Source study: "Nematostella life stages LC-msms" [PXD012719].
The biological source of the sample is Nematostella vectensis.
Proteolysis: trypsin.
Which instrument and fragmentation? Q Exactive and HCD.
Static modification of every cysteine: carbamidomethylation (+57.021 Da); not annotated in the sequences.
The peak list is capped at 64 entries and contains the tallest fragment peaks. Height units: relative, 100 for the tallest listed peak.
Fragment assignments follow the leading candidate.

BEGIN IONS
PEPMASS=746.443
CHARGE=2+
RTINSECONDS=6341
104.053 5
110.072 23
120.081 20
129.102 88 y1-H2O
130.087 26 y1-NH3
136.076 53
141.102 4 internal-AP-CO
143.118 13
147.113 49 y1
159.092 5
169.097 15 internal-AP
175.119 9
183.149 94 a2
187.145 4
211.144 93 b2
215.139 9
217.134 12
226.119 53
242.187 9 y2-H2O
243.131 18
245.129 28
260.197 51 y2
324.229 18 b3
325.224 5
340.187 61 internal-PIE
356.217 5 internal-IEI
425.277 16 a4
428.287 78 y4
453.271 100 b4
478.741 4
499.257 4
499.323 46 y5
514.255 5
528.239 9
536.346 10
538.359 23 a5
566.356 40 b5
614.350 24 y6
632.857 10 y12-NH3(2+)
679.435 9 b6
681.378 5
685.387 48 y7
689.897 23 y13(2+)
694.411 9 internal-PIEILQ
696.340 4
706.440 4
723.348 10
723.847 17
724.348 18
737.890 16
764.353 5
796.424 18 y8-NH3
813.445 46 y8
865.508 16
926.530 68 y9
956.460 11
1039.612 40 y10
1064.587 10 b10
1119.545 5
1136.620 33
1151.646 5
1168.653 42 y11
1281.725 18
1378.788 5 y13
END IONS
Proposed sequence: LPIEILQADAPAIK (confidence 99%)
Chemical formula: C69H118N16O20; Calculated monoisotopic mass: 1490.8708 Da; Explained intensity: 72%; Cleavages seen: 12 of 13; Protein match: ubiquitinyl hydrolase 1 (NEMVEDRAFT_v1g90769, A7RRA0); Organism: Nematostella vectensis; Order not shown by the fragments: P11-A12